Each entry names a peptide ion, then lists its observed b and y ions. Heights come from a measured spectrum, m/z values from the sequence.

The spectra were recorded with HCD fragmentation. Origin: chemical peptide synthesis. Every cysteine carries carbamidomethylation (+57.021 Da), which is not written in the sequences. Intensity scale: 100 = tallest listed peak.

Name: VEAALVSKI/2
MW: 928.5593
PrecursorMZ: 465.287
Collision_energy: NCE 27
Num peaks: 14
132.102 4 y1
229.118 88 b2
260.197 12 y2
280.194 2 y5^2
300.155 24 b3
347.229 31 y3
371.193 9 b4
446.297 26 y4
484.277 10 b5
559.381 23 y5
583.345 2 b6
630.419 23 y6
701.456 100 y7
830.498 31 y8

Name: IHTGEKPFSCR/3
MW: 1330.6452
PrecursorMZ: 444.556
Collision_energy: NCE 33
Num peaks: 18
175.119 9 y1
251.150 42 b2
333.655 34 y5^2
335.150 2 y2
352.198 4 b3
397.703 10 y6^2
409.219 1 b4
422.182 27 y3
490.735 7 y8^2
538.262 3 b5
541.258 30 y9^2
569.250 36 y4
609.788 4 y10^2
666.303 100 y5
794.398 5 y6
923.440 1 y7
980.462 3 y8
1081.510 2 y9

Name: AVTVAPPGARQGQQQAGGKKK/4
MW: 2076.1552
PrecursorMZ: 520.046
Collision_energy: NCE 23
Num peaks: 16
147.113 1 y1
171.113 20 b2
272.160 15 b3
371.229 3 b4
442.266 2 b5
513.622 5 y15^3
515.294 6 y10^2
517.346 2 y5
545.973 100 y16^3
569.652 94 y17^3
588.383 1 y6
602.675 15 y18^3
636.372 68 b7
769.929 13 y15^2
818.456 13 y16^2
853.974 11 y17^2

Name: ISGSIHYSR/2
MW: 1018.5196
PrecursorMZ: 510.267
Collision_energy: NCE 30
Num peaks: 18
175.119 10 y1
201.123 15 b2
258.145 2 b3
262.151 7 y2
281.640 11 y4^2
338.182 5 y5^2
345.177 8 b4
381.698 7 y6^2
410.209 34 y7^2
425.214 20 y3
453.725 100 y8^2
562.273 42 y4
595.320 3 b6
675.357 11 y5
758.383 1 b7
762.389 8 y6
819.411 44 y7
906.443 61 y8

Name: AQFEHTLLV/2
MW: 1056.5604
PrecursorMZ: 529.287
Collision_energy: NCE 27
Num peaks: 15
118.086 55 y1
200.103 48 b2
231.170 77 y2
344.254 5 y3
357.664 5 b6^2
414.206 24 b7^2
470.748 20 b8^2
493.769 3 y8^2
582.361 4 y5
613.273 5 b5
711.404 4 y6
714.321 15 b6
827.405 100 b7
858.472 47 y7
940.489 67 b8

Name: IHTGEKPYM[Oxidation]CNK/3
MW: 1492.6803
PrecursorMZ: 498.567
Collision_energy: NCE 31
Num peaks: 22
131.081 1 y2^2
147.113 8 y1
251.150 77 b2
261.156 4 y2
352.198 8 b3
414.673 23 y6^2
421.186 7 y3
478.720 9 y7^2
537.258 1 b9^2
538.262 4 b5
543.241 2 y8^2
568.222 8 y4
571.752 21 y9^2
617.273 2 b10^2
622.276 100 y10^2
666.357 1 b6
674.295 1 b11^2
690.805 9 y11^2
731.285 8 y5
828.338 44 y6
956.433 3 y7
1142.497 2 y9

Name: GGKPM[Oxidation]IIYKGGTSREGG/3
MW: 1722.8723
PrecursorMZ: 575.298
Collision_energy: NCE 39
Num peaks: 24
115.050 2 b2
133.061 2 y2
243.145 4 b3
244.120 2 b5^2
340.198 1 b4
418.204 2 y4
424.715 11 y9^2
487.233 8 b5
505.237 7 y5
506.246 5 y10^2
562.788 3 y11^2
600.317 12 b6
606.284 5 y6
619.330 3 y12^2
663.306 17 y7
692.848 3 y13^2
713.401 4 b7
720.327 100 y8
741.375 7 y14^2
848.422 29 y9
876.465 1 b8
1011.485 31 y10
1124.569 13 y11
1237.654 6 y12

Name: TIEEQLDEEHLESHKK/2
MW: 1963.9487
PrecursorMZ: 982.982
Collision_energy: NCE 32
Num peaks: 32
147.113 14 y1
215.139 100 b2
275.208 55 y2
344.182 50 b3
412.267 27 y3
473.224 36 b4
499.299 77 y4
601.283 27 b5
628.341 50 y5
682.844 14 y11^2
714.367 14 b6
741.425 36 y6
746.873 18 y12^2
811.394 32 y13^2
829.394 9 b7
875.916 73 y14^2
878.484 68 y7
909.929 45 b15^2
932.458 9 y15^2
958.436 9 b8
1007.527 36 y8
1087.479 9 b9
1136.569 59 y9
1224.538 23 b10
1251.596 91 y10
1337.622 14 b11
1364.680 64 y11
1466.665 18 b12
1492.739 23 y12
1621.782 9 y13
1690.755 5 b14
1750.824 18 y14

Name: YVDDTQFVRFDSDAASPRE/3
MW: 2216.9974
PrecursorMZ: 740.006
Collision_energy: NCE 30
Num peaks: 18
263.139 15 b2
378.166 3 b3
401.214 2 y3
488.246 3 y4
493.193 2 b4
559.283 4 y5
625.792 10 y11^2
630.321 12 y6
675.326 6 y12^2
745.348 2 y7
748.860 11 y13^2
812.889 11 y14^2
832.380 7 y8
863.413 21 y15^2
920.927 18 y16^2
978.440 100 y17^2
1027.974 13 y18^2
1094.475 1 y10